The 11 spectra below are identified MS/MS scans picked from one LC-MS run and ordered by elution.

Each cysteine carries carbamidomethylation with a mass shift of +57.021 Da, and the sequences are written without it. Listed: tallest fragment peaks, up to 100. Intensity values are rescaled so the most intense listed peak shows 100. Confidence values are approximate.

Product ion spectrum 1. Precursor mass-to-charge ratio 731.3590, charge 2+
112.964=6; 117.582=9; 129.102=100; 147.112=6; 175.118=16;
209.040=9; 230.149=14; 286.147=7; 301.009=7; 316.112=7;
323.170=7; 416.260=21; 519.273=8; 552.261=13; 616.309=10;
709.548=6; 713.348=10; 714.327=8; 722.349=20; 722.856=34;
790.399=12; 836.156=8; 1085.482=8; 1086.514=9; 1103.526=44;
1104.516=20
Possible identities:
1. ETKPTDRDSPSTK (confidence 0.90)
Elemental formula: C59H100N18O25; Mass error: -5.0 ppm; Bond coverage: 5 of 12; Measured neutral mass: 1460.703 Da
Fragment annotation: y1-H2O at 129.102 | y10 at 1103.526 | parent-H2O++ iso1 at 722.856 | parent-H2O++ at 722.349 | y2-H2O at 230.149 | y10++ at 552.261 | y7 at 790.399 | y11++ at 616.309 | y5 at 519.273 | y1 at 147.112

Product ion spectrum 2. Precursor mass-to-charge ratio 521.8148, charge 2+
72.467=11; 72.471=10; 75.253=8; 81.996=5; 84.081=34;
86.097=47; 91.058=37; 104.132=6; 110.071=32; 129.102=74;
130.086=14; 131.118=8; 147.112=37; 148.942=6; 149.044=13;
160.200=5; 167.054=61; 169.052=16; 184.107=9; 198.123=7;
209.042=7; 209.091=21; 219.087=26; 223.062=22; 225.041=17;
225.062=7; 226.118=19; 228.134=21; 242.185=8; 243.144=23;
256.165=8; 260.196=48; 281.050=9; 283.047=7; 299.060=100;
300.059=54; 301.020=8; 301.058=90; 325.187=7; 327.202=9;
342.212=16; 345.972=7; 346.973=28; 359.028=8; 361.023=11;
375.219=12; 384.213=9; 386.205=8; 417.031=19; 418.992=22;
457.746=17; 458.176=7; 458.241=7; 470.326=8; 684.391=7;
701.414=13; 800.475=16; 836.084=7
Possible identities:
1. NKVQVVDLK (confidence 0.99)
Elemental formula: C46H83N13O14; Mass error: -3.1 ppm; Bond coverage: 5 of 8; Measured neutral mass: 1041.615 Da
Fragment annotation: y1-H2O at 129.102 | y2 at 260.196 | imm L/I at 86.097 | y1 at 147.112 | imm K-NH3 at 84.081 | b2 at 243.144 | b2-NH3 at 226.118 | y7 at 800.475 | b3 at 342.212 | y1-NH3 at 130.086 | y6 at 701.414 | y3 at 375.219 | VQV internal at 327.202 | y2-H2O at 242.185 | y6-NH3 at 684.391 | b3-NH3 at 325.187

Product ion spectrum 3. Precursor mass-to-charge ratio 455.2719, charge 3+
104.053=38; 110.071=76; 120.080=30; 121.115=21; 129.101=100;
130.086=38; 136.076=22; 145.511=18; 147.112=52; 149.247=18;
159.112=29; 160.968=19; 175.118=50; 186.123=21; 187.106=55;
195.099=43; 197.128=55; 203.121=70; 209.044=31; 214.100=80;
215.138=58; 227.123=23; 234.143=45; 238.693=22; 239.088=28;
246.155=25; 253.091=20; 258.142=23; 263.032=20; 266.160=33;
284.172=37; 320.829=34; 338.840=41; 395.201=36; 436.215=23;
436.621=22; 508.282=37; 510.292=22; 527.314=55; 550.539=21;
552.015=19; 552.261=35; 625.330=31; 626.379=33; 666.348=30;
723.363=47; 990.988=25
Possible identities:
1. KEVIGVINVQHK (confidence 0.99)
Elemental formula: C61H106N18O17; Mass error: -3.3 ppm; Bond coverage: 6 of 11; Measured neutral mass: 1362.794 Da
Fragment annotation: y1-H2O at 129.101 | imm H at 110.071 | b5 at 527.314 | y1 at 147.112 | y1-NH3 at 130.086 | y2 at 284.172 | y3-NH3 at 395.201 | b6 at 626.379 | y2-H2O at 266.160 | y5 at 625.330 | b2 at 258.142 | b5-NH3 at 510.292

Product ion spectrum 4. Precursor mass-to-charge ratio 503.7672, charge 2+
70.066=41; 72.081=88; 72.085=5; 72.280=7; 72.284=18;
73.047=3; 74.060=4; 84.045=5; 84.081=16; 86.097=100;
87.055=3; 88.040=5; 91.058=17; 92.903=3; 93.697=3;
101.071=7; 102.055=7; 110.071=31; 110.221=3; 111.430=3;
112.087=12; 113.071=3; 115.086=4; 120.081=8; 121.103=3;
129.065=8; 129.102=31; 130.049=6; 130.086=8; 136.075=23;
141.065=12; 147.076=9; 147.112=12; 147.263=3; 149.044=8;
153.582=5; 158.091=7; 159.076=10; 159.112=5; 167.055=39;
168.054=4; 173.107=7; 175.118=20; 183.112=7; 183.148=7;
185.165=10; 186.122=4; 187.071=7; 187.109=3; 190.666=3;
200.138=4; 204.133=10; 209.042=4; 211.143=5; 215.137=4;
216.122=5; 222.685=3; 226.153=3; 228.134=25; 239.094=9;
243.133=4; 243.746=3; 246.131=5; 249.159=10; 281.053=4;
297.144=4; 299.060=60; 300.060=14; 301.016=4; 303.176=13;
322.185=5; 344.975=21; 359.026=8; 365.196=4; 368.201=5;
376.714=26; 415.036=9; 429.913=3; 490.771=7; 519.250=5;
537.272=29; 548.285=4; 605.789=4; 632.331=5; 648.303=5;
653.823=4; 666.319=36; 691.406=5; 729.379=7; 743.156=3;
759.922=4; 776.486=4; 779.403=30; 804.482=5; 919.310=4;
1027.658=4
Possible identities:
1. AGVIETNFR (confidence 0.99)
Elemental formula: C44H71N13O14; Mass error: -4.5 ppm; Bond coverage: 6 of 8; Measured neutral mass: 1005.520 Da
Fragment annotation: imm L/I at 86.097 | imm V at 72.081 | y5 at 666.319 | y6 at 779.403 | y4 at 537.272 | b3 at 228.134 | y1 at 175.118 | imm R-NH3 at 112.087 | b2 at 129.065 | imm F at 120.081 | a2 at 101.071 | imm E at 102.055 | y1-NH3 at 158.091 | imm E-H2O at 84.045 | y5-H2O at 648.303 | y2 at 322.185 | imm T at 74.060 | a3 at 200.138 | imm N at 87.055

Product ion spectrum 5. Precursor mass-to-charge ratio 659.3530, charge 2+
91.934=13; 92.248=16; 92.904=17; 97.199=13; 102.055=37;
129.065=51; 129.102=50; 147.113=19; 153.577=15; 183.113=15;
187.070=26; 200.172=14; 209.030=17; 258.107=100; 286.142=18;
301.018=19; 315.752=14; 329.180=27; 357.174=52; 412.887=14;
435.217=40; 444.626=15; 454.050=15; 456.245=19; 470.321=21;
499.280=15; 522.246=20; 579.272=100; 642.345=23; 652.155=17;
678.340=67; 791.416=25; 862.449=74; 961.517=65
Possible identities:
1. AGEVVALVGSSGSGK (confidence 0.99)
Elemental formula: C55H96N16O21; Mass error: -1.6 ppm; Bond coverage: 10 of 14; Measured neutral mass: 1316.691 Da
Fragment annotation: b3 at 258.107 | y7 at 579.272 | y10 at 862.449 | y8 at 678.340 | y11 at 961.517 | b4 at 357.174 | b2 at 129.065 | y1-H2O at 129.102 | y5 at 435.217 | imm E at 102.055 | a4 at 329.180 | GE internal at 187.070 | y9 at 791.416 | y6 at 522.246 | b5 at 456.245 | y1 at 147.113

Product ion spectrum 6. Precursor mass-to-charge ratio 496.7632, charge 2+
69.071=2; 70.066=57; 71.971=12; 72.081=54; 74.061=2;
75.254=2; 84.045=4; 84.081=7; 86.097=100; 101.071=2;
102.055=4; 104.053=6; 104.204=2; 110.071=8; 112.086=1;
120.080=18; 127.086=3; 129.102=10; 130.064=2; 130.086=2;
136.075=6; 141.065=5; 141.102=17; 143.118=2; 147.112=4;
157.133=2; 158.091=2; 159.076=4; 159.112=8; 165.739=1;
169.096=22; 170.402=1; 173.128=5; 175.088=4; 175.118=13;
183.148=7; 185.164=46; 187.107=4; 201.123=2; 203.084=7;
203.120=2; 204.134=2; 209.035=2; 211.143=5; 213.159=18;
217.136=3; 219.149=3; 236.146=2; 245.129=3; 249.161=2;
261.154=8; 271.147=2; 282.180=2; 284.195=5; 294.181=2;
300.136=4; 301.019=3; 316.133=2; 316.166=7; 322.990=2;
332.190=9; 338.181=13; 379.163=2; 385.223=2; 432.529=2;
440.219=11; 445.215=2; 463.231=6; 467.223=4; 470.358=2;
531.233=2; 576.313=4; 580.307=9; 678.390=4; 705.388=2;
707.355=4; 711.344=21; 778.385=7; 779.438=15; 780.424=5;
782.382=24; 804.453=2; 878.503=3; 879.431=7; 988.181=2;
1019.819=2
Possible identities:
1. IPAMIEYR (confidence 0.99)
Elemental formula: C45H73N11O12S; Mass error: -4.3 ppm; Bond coverage: 7 of 7; Measured neutral mass: 991.512 Da
Fragment annotation: imm L/I at 86.097 | imm P at 70.066 | y6 at 782.382 | PA internal at 169.096 | y5 at 711.344 | PA-CO internal at 141.102 | y1 at 175.118 | y2 at 338.181 | y7++ at 440.219 | y4 at 580.307 | AM internal at 203.084 | y7 at 879.431 | AMI internal at 316.166 | a2 at 183.148 | imm Y at 136.075 | imm M at 104.053 | b2 at 211.143 | imm E at 102.055 | PAM internal at 300.136 | y3 at 467.223 | imm E-H2O at 84.045 | AM-CO internal at 175.088 | MI-CO internal at 217.136 | MI internal at 245.129 | y1-NH3 at 158.091 | b3 at 282.180 | imm R-NH3 at 112.086
Apparently also in the isolation window: VLAMIMAGGK, charge 2, m/z 495.78; its peaks: y1 at 147.112 | y2 at 204.134 | b2 at 213.159 | y3 at 261.154 | b3 at 284.195 | y4 at 332.190 | y5 at 463.231 | y6 at 576.313 | y7 at 707.355 | y8 at 778.385

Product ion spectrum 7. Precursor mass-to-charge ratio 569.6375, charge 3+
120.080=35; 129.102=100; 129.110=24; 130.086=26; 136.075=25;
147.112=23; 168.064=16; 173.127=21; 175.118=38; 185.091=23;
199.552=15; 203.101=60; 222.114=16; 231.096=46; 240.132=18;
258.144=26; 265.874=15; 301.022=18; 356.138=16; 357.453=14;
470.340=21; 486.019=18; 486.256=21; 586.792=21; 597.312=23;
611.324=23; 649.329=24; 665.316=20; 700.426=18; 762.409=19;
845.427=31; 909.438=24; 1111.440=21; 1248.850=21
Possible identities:
1. KEDIPMLAHHFLQK (confidence 0.90)
Elemental formula: C78H123N21O20S; Mass error: -3.9 ppm; Bond coverage: 4 of 13; Measured neutral mass: 1705.891 Da
Fragment annotation: y1-H2O at 129.102 | imm F at 120.080 | b2 at 258.144 | y1-NH3 at 130.086 | y10++ at 611.324 | y1 at 147.112 | b10++ at 586.792 | b4 at 486.256 | b2-H2O at 240.132

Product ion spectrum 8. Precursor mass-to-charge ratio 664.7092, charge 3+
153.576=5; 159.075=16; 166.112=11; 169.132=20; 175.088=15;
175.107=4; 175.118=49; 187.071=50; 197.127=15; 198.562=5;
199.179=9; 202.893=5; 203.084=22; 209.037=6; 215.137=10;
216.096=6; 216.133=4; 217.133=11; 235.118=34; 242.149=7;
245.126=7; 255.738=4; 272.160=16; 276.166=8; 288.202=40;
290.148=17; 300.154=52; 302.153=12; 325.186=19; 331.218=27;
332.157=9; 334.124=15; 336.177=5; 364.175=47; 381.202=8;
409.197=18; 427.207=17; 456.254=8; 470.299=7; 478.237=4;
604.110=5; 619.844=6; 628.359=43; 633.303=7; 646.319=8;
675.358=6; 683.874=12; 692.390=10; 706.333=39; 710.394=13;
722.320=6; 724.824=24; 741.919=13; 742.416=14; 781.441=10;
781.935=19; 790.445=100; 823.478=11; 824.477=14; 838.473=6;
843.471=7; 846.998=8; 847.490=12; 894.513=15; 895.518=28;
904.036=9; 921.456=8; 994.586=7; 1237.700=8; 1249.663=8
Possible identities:
1. GELLPVQPLKAESALDRR (confidence 0.90)
Elemental formula: C87H150N26O27; Mass error: -5.3 ppm; Bond coverage: 8 of 17; Measured neutral mass: 1991.106 Da
Fragment annotation: y14++ at 790.445 | b3 at 300.154 | b2 at 187.071 | y1 at 175.118 | y11++ at 628.359 | y2 at 331.218 | PV-CO internal at 169.132 | PVQ internal at 325.186 | y14-NH3++ at 781.935 | a2 at 159.075 | a3 at 272.160 | PV internal at 197.127 | y13++ iso1 at 742.416 | y13++ at 741.919 | y12-NH3++ at 683.874 | y2++ at 166.112 | y12++ at 692.390 | y14-H2O++ at 781.441 | ALDR internal at 456.254 | y11-H2O at 1237.700 | y15-NH3++ at 838.473 | y11-NH3++ at 619.844
Apparently also in the isolation window: MAMVALGIHDIR, charge 2, m/z 663.85; its peaks: b2 at 203.084 | y2 at 288.202 | b3 at 334.124 | y6 at 710.394 | y7 at 823.478 | y8 at 894.513

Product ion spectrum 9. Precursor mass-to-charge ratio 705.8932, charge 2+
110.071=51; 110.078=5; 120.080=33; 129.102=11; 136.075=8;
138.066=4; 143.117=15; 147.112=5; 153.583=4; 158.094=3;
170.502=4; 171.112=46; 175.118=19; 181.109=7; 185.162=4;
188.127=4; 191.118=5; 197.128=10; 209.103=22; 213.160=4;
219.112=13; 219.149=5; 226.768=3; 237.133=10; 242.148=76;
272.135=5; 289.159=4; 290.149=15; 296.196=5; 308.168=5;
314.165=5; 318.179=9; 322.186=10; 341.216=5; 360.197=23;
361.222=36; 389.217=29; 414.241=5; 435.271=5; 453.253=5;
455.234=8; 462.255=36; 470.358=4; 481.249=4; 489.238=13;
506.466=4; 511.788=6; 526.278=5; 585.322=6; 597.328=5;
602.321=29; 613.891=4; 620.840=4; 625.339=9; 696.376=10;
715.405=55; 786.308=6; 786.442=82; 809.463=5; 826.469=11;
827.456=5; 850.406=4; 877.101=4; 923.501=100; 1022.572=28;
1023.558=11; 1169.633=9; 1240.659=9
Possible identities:
1. VAAFVHAILEANR (confidence 0.99)
Elemental formula: C64H103N19O17; Mass error: -4.3 ppm; Bond coverage: 11 of 12; Measured neutral mass: 1409.772 Da
Fragment annotation: y8 at 923.501 | y7 at 786.442 | b3 at 242.148 | y6 at 715.405 | imm H at 110.071 | b2 at 171.112 | y8++ at 462.255 | a4 at 361.222 | imm F at 120.080 | b4 at 389.217 | y5 at 602.321 | y9 at 1022.572 | y3 at 360.197 | HA internal at 209.103 | y1 at 175.118 | a2 at 143.117 | AAF internal at 290.149 | AF internal at 219.112 | y4 at 489.238 | HAI internal at 322.186 | b7 at 696.376 | VH internal at 237.133 | AFV internal at 318.179 | y10 at 1169.633 | b6 at 625.339 | AFVH internal at 455.234 | HA-CO internal at 181.109 | y10++ at 585.322 | y9++ at 511.788 | AF-CO internal at 191.118 | y2-NH3 at 272.135 | HAIL internal at 435.271 | b8 at 809.463 | y8-H2O++ at 453.253 | VHA internal at 308.168 | y11++ at 620.840 | y2 at 289.159

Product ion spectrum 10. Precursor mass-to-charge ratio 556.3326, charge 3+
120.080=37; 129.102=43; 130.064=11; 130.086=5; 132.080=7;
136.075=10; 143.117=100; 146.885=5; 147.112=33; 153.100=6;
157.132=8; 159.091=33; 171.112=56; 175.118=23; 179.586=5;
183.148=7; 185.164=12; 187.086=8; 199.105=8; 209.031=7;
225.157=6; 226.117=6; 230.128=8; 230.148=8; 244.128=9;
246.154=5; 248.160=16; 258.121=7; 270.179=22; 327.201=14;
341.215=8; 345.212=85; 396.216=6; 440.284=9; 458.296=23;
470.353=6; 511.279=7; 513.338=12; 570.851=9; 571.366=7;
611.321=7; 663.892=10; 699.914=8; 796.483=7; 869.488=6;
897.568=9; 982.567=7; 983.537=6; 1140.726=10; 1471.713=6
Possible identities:
1. GLVAWDKVNLILPTK (confidence 0.99)
Elemental formula: C79H131N19O20; Mass error: -3.5 ppm; Bond coverage: 12 of 14; Measured neutral mass: 1665.976 Da
Fragment annotation: a2 at 143.117 | y3 at 345.212 | b2 at 171.112 | y1-H2O at 129.102 | imm W at 159.091 | y1 at 147.112 | y4 at 458.296 | b3 at 270.179 | y2 at 248.160 | y3-H2O at 327.201 | y9++ at 513.338 | y11++ at 663.892 | y8 at 897.568 | y4-H2O at 440.284 | y10++ at 570.851 | DK internal at 244.128 | y2-H2O at 230.148 | AW-CO internal at 230.128 | b4 at 341.215 | PT internal at 199.105 | y14-H2O++ at 796.483 | AW internal at 258.121 | b8 at 869.488 | b9 at 983.537 | b2-H2O at 153.100 | y1-NH3 at 130.086

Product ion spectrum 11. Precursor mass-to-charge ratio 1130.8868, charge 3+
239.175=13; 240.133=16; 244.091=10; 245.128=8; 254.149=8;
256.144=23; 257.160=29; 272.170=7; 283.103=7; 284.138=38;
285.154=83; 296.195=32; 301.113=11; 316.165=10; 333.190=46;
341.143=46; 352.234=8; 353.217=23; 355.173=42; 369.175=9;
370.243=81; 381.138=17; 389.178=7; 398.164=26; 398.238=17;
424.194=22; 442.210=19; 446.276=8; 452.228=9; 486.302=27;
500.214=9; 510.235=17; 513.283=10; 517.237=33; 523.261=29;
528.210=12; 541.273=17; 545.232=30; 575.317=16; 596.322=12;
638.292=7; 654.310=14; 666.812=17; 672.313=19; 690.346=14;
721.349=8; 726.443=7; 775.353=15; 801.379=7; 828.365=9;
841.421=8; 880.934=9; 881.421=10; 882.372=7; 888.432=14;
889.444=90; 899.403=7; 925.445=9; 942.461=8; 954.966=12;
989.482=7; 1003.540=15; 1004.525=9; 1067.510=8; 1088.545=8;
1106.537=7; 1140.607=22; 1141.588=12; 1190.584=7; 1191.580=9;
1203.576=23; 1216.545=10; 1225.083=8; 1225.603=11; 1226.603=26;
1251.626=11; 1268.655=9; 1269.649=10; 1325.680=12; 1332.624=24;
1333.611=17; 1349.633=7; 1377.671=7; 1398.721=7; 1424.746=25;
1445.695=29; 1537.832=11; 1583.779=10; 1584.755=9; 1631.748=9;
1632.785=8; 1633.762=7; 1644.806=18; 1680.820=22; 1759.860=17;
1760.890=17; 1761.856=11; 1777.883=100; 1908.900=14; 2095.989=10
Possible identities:
1. GGIGLPNEGFPWASVMPPWEQHLTVDEIWK (confidence 0.99)
Elemental formula: C159H228N38O43S; Mass error: -4.6 ppm; Bond coverage: 15 of 29; Measured neutral mass: 3389.639 Da
Fragment annotation: y14 at 1777.883 | y14++ at 889.444 | b4 at 285.154 | a5 at 370.243 | y2 at 333.190 | PNE internal at 341.143 | PWA internal at 355.173 | PNEGF internal at 545.232 | a4 at 257.160 | PNEG internal at 398.164 | y9 at 1140.607 | y13 at 1680.820 | PWASVM internal at 672.313 | PWAS internal at 442.210 | PWASV internal at 541.273 | y14-H2O at 1759.860 | b5 at 398.238 | PPWE internal at 510.235 | y4 at 575.317 | PPWEQH internal at 775.353 | y8 at 1003.540 | y5 at 690.346 | y15++ at 954.966 | b12 at 1225.603 | y10-NH3 at 1251.626 | NEG internal at 301.113 | y10 iso1 at 1269.649 | y2-NH3 at 316.165 | y12 at 1583.779 | y10 at 1268.655 | y14-NH3++ at 880.934 | b10-NH3 at 925.445 | b10 at 942.461 | y3 at 446.276 | b8-NH3 at 721.349 | PPWEQ internal at 638.292 | NEG-H2O internal at 283.103

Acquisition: The material is from Nitrospira moscoviensis. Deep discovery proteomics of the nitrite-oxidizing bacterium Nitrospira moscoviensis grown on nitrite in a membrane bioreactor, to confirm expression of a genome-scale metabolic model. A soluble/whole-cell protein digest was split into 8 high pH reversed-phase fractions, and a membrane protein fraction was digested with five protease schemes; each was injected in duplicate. The sample: run type: fraction series; strain: M-1; genome: NZ_CP011801.1; material: cells; medium: NOB mineral salts medium with nitrite; setting: membrane bioreactor, steady state; extract: soluble protein fraction, high pH reversed-phase fractionated; fraction: high pH fraction 8. Protease for the digest: trypsin. The spectra were recorded on Q Exactive.